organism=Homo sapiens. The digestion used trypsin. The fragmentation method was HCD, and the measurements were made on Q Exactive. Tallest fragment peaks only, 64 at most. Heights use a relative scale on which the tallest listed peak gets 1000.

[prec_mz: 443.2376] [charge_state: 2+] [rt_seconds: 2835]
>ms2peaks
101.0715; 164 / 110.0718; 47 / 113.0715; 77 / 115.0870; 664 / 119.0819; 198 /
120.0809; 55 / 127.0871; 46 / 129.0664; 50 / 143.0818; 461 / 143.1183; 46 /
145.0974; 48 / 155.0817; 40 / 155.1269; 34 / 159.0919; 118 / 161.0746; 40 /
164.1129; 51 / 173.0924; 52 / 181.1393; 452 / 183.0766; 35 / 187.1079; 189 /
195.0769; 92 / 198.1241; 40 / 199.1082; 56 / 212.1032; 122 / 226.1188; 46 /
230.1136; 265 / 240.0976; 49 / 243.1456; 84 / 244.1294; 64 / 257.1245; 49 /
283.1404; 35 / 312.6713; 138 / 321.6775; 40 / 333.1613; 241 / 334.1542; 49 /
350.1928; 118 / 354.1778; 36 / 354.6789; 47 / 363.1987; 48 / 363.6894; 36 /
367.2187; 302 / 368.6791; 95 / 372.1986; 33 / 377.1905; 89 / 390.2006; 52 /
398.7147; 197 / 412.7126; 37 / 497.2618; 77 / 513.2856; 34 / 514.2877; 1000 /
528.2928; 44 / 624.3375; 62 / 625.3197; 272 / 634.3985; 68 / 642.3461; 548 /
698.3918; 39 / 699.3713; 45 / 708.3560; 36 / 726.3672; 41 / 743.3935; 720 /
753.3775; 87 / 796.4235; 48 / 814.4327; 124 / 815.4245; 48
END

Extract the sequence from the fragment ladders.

Neutral precursor mass: 884.461 Da, from m/z 443.2376 at charge 2+.

For the y series, read from the C-terminus and start from water plus a proton (19.018):
y1 181.1393: +162.1215 = R(+6.02)
y2 367.2187: +186.0794 = W
y3 514.2877: +147.0690 = F
y4 642.3461: +128.0584 = Q
y5 743.3935: +101.0474 = T
y6 814.4327: +71.0392 = A
What remains between the final y ion and the whole peptide (MH+)? 71.04 = A

Start at 1.007 (a proton) and follow the b series from the N-terminus:
b2 143.0818: +142.0745 = a gap consistent with A + A
b3 244.1294: +101.0476 = T

The peptide matched here is AATQFWR[Label:13C(6)]; its mass is calculated as 884.460 Da.

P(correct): 99%
Peak annotations: immonium Q = 101.0715; a2 = 115.0870; immonium F = 120.0809; b2 = 143.0818; internal AT-CO = 145.0974; internal AT-H2O = 155.0817; immonium W = 159.0919; y1-NH3 = 164.1129; internal AT = 173.0924; y1 = 181.1393; internal TQ-H2O = 212.1032; b3-H2O = 226.1188; internal TQ = 230.1136; b3 = 244.1294; y4++ = 321.6775; internal FW = 334.1542; y2-NH3 = 350.1928; b4-H2O = 354.1778; y5-H2O++ = 363.1987; y5-NH3++ = 363.6894; y2 = 367.2187; y5++ = 372.1986; y6-H2O++ = 398.7147; y3-NH3 = 497.2618; y3 = 514.2877; y4-H2O = 624.3375; y4-NH3 = 625.3197; y4 = 642.3461; y5-NH3 = 726.3672; y5 = 743.3935; y6-H2O = 796.4235; y6 = 814.4327